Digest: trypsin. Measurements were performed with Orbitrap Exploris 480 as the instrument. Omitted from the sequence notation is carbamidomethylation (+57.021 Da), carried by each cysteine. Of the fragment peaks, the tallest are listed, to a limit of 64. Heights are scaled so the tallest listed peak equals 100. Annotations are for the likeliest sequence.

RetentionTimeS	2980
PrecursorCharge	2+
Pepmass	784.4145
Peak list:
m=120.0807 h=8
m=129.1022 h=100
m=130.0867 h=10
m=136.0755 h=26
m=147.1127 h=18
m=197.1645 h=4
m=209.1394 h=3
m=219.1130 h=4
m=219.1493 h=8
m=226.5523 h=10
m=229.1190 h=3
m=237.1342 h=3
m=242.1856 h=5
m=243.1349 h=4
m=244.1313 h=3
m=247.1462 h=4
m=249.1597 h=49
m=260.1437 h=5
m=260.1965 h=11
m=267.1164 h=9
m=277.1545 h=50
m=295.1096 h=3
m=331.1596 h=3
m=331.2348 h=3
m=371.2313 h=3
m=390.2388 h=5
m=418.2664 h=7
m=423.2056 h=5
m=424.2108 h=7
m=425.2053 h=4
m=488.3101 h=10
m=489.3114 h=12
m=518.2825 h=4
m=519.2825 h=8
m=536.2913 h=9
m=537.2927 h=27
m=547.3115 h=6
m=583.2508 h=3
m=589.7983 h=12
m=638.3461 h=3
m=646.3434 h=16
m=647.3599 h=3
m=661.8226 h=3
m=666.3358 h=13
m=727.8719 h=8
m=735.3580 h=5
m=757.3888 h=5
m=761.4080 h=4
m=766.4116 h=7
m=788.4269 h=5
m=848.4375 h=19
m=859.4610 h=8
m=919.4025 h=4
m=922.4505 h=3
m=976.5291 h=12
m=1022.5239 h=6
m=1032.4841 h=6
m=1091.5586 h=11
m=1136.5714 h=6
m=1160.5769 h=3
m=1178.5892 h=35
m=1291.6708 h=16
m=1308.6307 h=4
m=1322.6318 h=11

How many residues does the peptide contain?
It has 14 residues.

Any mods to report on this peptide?
No, none to report.

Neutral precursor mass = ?
By the relation M = (m/z − 1.00728) × 2, M is 1566.814 Da.

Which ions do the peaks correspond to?
y1-H2O 129.1022
y1-NH3 130.0867
immonium Y 136.0755
y1 147.1127
internal VE 229.1190
y2-H2O 242.1856
internal DK 244.1313
a2 249.1597
y2 260.1965
b2 277.1545
internal SDK 331.1596
y3 331.2348
b3 390.2388
y4 418.2664
y5 547.3115
y11^2+ 589.7983
y12^2+ 646.3434
y13^2+ 727.8719
y7 761.4080
y8 848.4375
b8 922.4505
y9 976.5291
y10 1091.5586
y11-H2O 1160.5769
y11 1178.5892
y12 1291.6708
b12 1308.6307

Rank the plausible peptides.
LYISDKSDVESALK
Estimated confidence: confident, 99%

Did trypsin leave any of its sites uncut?
Number missed: 1, directly after K6.

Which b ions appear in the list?
b2, b3, b8 and b12.

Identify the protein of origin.
Pyrimidine-nucleoside phosphorylase (Ferpe_0082, H9U9Q1), residues 397 to 410.

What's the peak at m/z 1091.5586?
It is y10 at m/z 1091.5586: the last 10 residues (DKSDVESALK), charge 1+.